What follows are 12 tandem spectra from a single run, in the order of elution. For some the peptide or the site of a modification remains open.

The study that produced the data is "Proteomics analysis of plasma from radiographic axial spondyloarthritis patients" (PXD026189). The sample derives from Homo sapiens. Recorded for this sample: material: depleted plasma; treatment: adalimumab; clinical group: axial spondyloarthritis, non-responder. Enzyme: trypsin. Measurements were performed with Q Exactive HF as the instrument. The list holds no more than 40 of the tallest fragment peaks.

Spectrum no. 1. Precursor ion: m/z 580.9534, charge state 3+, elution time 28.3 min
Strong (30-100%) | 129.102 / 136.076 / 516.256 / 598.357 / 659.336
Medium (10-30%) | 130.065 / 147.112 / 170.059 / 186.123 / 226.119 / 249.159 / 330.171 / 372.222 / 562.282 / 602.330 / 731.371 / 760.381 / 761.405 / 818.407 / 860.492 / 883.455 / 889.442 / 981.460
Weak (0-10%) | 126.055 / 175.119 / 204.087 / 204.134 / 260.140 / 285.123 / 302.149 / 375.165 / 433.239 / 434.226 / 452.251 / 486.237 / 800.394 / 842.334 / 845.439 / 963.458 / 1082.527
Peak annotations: y1 at 147.11, y2 at 204.13, y4 at 433.24, y5 at 562.28, y6 at 659.34, y6^2 at 330.17, y7 at 760.38, b5 at 602.33, b6 at 731.37, b7 at 818.41, b8 at 981.46, y1-H2O at 129.10, y2-H2O at 186.12, b4-NH3 at 486.24, b7-H2O at 800.39, b8-H2O at 963.46, int(PYN) at 375.17, imm Y at 136.08
Suggested sequence: KPYNVESYTPQ[Deamidated]TQGK
ID confidence: 0.65
Runners-up: KPYNVESYTPQTQ[Deamidated]GK (confidence 0.30)

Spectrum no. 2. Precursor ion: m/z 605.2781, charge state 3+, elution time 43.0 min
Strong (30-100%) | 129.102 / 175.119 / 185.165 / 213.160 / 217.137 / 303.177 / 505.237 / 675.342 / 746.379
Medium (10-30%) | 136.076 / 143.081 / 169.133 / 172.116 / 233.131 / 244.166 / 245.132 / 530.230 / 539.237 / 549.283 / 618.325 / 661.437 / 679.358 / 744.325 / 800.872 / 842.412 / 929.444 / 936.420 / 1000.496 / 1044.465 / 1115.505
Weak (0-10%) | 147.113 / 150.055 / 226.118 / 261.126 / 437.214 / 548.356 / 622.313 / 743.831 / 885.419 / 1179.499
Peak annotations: y1 at 175.12, y2 at 303.18, y4 at 505.24, y5 at 618.33, y6 at 675.34, y7 at 746.38, y11 at 1179.50, b2 at 245.13, y11-CH4SO at 1115.51, a2 at 217.14
Suggested sequence: MLFDKN[Deamidated]GNM[Oxidation]AGISDQR
ID confidence: 0.75
Runners-up: MLFDKNGN[Deamidated]M[Oxidation]AGISDQR (confidence 0.10); M[Oxidation]LFDKN[Deamidated]GNMAGISDQR (confidence 0.05)

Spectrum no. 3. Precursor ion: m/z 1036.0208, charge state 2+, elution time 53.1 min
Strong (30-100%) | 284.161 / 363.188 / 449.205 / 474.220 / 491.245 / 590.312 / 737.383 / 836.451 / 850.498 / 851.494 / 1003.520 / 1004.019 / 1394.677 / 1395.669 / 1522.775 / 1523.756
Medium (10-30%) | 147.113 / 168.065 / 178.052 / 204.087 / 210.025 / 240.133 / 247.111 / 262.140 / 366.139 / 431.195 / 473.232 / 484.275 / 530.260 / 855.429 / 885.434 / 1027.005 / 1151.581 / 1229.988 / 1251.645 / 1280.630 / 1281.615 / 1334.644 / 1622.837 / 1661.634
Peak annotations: y1 at 147.11, y2 at 262.14, y3 at 363.19, y4 at 491.25, y5 at 590.31, y6 at 737.38, y7 at 836.45, y10 at 1151.58, y11 at 1280.63, y12 at 1395.67, y13 at 1523.76, y14 at 1622.84, y15^2 at 885.43, b4 at 449.21, b12 at 1334.64, y4-H2O at 473.23, y4-NH3 at 474.22, b3-H2O at 284.16, b4-H2O at 431.20, b5-CH4SO at 484.28, b5-H2O at 530.26, p-CH4SO^2 at 1004.02, p-H2O^2 at 1027.01, int(VM[Oxidation]) at 247.11
Suggested sequence: TTVM[Oxidation]VKN[Deamidated]EDSLVFVQTDK
ID confidence: 0.90

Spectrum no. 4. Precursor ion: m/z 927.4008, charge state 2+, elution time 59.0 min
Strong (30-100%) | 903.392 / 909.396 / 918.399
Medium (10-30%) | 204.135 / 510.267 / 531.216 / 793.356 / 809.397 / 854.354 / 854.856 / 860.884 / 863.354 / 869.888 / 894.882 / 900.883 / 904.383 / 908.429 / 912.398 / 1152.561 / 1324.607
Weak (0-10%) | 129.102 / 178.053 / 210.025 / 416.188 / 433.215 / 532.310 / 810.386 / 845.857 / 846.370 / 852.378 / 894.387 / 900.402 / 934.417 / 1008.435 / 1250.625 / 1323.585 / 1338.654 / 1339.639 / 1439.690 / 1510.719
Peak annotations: y2 at 204.14, y6 at 532.31, y8 at 846.37, y12 at 1323.59, y16^2 at 869.89, b4 at 416.19, b5 at 531.22, b7 at 793.36, b9 at 1008.44, b16^2 at 854.35, y1-H2O at 129.10, y16-H2O^2 at 860.88, b8-NH3 at 863.35, p-H2O^2 at 918.40, b16^2 isotope at 854.86
Suggested sequence: DSGRDYVSQFEGSALGK with a calcium ion in place of two protons (+37.947 Da); the site is not settled
ID confidence: 0.90

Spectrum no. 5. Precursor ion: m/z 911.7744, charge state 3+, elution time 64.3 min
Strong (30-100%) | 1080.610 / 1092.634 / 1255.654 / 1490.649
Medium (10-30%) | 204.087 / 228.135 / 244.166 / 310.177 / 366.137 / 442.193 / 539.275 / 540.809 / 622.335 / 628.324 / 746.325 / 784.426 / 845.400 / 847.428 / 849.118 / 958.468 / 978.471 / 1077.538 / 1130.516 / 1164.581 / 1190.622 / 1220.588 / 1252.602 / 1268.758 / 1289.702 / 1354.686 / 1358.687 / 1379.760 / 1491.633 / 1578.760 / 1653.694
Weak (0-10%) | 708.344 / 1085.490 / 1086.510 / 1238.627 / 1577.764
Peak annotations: y2 at 310.18, y6 at 784.43, y9 at 1080.61, y9^2 at 540.81, y10^2 at 622.34, y11 at 1358.69, y21^2 at 1238.63, b13 at 1490.65, b14 at 1653.69
Suggested sequence: C[Carbamidomethyl]PFPSRPDN[Deamidated]GFVN[Deamidated]YPAKPTLYYK
ID confidence: 0.30

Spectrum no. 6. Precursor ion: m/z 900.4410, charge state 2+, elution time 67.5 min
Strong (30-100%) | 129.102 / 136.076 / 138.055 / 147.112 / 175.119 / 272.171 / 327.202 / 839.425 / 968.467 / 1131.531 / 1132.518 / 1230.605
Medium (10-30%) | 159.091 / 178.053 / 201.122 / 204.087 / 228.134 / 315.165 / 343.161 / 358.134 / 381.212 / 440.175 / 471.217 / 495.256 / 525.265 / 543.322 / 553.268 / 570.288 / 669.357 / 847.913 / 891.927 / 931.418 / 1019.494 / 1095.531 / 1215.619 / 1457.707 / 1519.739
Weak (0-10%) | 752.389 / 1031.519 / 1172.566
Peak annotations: y1 at 147.11, y3 at 381.21, y4 at 495.26, y7 at 752.39, y8 at 839.43, y9 at 968.47, y10 at 1131.53, y11 at 1230.61, b3 at 343.16, b5 at 570.29, b6 at 669.36, y1-H2O at 129.10, b4-NH3 at 440.18, a3 at 315.17, p-NH3^2 at 891.93, int(SL) at 201.12, int(NL) at 228.13, int(NLV) at 327.20, int(N[Deamidated]QN) at 358.13, int(N[Deamidated]QNL) at 471.22, imm Y at 136.08
Suggested sequence: VN[Deamidated]QNLVYESGSLNFSK
ID confidence: 0.85
Runners-up: VNQ[Deamidated]NLVYESGSLNFSK (confidence 0.15)

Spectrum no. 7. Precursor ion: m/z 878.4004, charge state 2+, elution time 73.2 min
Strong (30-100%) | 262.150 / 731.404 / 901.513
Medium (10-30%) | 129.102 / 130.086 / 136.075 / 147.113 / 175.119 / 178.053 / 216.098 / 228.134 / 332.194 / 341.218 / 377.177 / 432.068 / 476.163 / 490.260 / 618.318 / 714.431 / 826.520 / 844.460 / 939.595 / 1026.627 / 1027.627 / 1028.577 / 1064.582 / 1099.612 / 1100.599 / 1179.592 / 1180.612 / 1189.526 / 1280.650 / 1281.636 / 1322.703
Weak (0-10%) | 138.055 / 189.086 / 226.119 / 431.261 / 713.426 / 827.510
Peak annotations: y1 at 175.12, y2 at 262.15, y3 at 377.18, y4 at 490.26, y5 at 618.32, y6 at 731.40, y8 at 901.51, y9 at 1064.58, y10 at 1179.59, y11 at 1280.65, b5 at 476.16, a2 at 189.09, imm Y at 136.08
Suggested sequence: N[Deamidated]TDGSTDYGILQIN[Deamidated]SR
ID confidence: 0.60

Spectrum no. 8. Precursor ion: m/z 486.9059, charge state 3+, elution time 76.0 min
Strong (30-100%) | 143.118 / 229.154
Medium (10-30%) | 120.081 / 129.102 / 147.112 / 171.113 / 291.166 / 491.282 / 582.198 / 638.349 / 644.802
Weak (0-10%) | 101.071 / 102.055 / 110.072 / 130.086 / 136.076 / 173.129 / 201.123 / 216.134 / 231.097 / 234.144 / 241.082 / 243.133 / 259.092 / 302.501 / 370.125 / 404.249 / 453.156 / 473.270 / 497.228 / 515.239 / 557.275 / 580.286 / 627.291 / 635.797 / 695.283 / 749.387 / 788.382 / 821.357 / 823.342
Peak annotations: y1 at 147.11, y2 at 234.14, y3 at 291.17, y4 at 404.25, y5 at 491.28, y6 at 638.35, y10^2 at 580.29, y11^2 at 644.80, b2 at 171.11, b7 at 821.36, y1-H2O at 129.10, y1-NH3 at 130.09, y2-H2O at 216.13, y5-H2O at 473.27, y7-NH3 at 749.39, y11-H2O^2 at 635.80, a2 at 143.12, int(SL-CO) at 173.13, int(SL) at 201.12, int(LE) at 243.13, imm Q at 101.07, imm E at 102.06, imm F at 120.08
Suggested sequence: GLEEELQFSLGSK and a sodium ion in place of a proton (+21.982 Da), position not fixed by the fragments
ID confidence: 0.90

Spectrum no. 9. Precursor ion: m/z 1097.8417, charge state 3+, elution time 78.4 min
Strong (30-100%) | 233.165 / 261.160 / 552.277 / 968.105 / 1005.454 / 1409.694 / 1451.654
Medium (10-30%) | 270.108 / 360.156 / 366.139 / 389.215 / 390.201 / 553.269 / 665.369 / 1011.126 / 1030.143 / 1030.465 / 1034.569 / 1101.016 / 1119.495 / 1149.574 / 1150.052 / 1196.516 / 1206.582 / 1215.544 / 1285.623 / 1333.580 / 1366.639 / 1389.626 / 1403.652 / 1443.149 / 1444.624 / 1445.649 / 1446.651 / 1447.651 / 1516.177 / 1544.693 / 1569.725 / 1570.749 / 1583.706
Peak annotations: y4 at 389.22, y5 at 552.28, y6 at 665.37, y9 at 1034.57, y10 at 1149.57, y12 at 1409.69, y13 at 1569.73, y20^2 at 1215.54, y24^2 at 1451.65, y24^3 at 968.11, y25^2 at 1516.18, y25^3 at 1011.13, b2 at 261.16, b3 at 390.20, b25^2 at 1544.69, b23-H2O^2 at 1443.15, a2 at 233.17, int(PFD) at 360.16
Suggested sequence: FLEPFDIDDHQQ[Deamidated]VHC[Carbamidomethyl]PYDQLQIYANGK
ID confidence: 0.45
Runners-up: FLEPFDIDDHQ[Deamidated]QVHC[Carbamidomethyl]PYDQLQIYANGK (confidence 0.40)

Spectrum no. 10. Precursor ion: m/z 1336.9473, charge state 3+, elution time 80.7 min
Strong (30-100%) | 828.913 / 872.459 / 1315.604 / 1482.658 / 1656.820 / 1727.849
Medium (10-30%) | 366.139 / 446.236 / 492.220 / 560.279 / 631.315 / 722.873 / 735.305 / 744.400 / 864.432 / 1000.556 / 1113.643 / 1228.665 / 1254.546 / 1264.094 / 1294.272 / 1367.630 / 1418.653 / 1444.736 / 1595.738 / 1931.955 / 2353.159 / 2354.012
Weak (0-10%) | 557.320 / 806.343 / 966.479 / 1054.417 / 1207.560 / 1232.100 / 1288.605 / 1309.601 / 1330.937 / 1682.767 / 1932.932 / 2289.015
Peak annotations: y4 at 446.24, y5 at 560.28, y6 at 631.32, y7 at 744.40, y8 at 872.46, y9 at 1000.56, y10 at 1113.64, y10^2 at 557.32, y11 at 1228.67, y13 at 1444.74, y13^2 at 722.87, y15 at 1656.82, y15^2 at 828.91, y16 at 1727.85, y16^2 at 864.43, y18 at 1931.96, y18^2 at 966.48, y22^2 at 1207.56, y23^2 at 1264.09, b4 at 492.22, b6 at 735.31, b7 at 806.34, b9 at 1054.42, b11 at 1254.55, b12 at 1367.63, b13 at 1482.66, b14 at 1595.74, b15 at 1682.77, b13-CH4SO at 1418.65, b21-CH4SO at 2289.02, p-H2O^3 at 1330.94
Suggested sequence: YRGDQDATM[Oxidation]SILDISM[Dioxidation]MTGFAPDTDDLKQLANGVDR
ID confidence: 0.50
Runners-up: YRGDQDATM[Oxidation]SILDISMM[Dioxidation]TGFAPDTDDLKQLANGVDR (confidence 0.35)

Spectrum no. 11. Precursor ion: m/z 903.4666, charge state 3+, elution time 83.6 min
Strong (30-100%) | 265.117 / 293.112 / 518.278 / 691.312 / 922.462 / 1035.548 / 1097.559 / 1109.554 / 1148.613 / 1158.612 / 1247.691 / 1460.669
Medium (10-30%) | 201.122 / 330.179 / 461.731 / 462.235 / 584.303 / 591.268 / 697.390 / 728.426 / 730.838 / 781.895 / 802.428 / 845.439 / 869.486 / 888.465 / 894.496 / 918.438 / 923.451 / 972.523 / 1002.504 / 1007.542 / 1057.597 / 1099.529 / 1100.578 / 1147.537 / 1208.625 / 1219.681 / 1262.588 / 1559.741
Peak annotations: y7 at 888.47, y13^2 at 802.43, y16^2 at 972.52, y18^2 at 1100.58, b2 at 293.11, b12-H2O at 1460.67, a2 at 265.12
Suggested sequence: YEVDQQIQVLM[Oxidation]DKLVELAHQYK at M+2
ID confidence: 0.60

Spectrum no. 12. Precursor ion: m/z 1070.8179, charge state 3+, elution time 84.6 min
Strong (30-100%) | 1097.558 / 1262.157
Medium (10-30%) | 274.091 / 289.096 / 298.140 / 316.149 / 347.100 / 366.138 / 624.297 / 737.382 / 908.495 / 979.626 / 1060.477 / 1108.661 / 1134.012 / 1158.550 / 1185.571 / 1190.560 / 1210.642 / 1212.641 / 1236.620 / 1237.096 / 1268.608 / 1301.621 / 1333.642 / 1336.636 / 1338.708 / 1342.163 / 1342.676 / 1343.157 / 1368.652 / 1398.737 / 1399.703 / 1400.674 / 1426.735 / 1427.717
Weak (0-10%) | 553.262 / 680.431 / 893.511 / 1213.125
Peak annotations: y5 at 553.26, y6 at 624.30, y7 at 737.38, y10 at 1185.57, y17^2 at 1060.48, y18^2 at 1134.01, y19^2 at 1190.56, y21^2 at 1268.61, y23^2 at 1368.65, b3 at 347.10, y19-CH4SO^2 at 1158.55, y23-CH4SO^2 at 1336.64
Suggested sequence: GEC[Carbamidomethyl]QAEGVLFFQGDREW[Oxidation]FWDLATGTM[Oxidation]K
ID confidence: 0.30